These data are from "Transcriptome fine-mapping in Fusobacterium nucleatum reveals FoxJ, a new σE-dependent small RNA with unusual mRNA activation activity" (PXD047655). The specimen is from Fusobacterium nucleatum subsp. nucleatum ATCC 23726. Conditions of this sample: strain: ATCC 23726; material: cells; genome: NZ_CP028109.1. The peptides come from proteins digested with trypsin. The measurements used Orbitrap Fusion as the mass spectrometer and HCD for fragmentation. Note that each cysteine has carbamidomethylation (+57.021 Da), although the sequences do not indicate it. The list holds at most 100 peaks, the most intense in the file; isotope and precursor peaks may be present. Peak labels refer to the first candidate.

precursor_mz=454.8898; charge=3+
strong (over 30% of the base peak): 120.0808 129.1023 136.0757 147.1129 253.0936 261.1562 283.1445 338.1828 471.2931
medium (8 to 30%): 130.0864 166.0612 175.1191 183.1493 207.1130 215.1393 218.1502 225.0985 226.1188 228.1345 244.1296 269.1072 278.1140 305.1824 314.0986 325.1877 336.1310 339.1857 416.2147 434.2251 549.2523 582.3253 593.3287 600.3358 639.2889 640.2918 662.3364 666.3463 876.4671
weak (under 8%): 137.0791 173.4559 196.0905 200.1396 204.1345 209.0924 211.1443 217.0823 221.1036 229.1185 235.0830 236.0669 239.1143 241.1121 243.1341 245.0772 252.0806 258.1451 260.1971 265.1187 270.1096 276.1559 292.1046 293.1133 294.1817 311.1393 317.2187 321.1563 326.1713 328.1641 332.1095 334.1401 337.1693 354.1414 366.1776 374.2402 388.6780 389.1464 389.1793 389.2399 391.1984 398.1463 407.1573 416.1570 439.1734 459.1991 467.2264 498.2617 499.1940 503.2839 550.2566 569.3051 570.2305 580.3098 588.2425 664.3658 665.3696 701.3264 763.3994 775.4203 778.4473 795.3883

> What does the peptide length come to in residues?
It has 12 residues.

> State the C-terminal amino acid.
That is lysine (K).

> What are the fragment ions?
136.0757 -> immonium Y, 129.1023 -> y1-H2O, 147.1129 -> y1, 207.1130 -> a2, 130.0864 -> y1-NH3, 549.2523 -> y5, 305.1824 -> y3, 218.1502 -> y2, 434.2251 -> y4, 662.3364 -> y6, 876.4671 -> y8, 314.0986 -> internal DES-H2O, 416.2147 -> y4-H2O, 336.1310 -> internal DHT-H2O, 354.1414 -> internal DHT, 775.4203 -> y7, 588.2425 -> b5, 416.1570 -> internal YDH, 570.2305 -> b5-H2O, 498.2617 -> y9-H2O^2, 332.1095 -> internal DES, 200.1396 -> y2-H2O, 467.2264 -> internal DHTL, 137.0791 -> immonium Y+i, 550.2566 -> y5+i, 701.3264 -> b6

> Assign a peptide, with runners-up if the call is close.
#1 AYDHTLLDESAK: very high, 99%
Probable second peptide in the scan: FYEPINK/2 at m/z 455.74, with 261.1562 -> y2, 311.1393 -> b2, 374.2402 -> y3, 471.2931 -> y4, 600.3358 -> y5, 763.3994 -> y6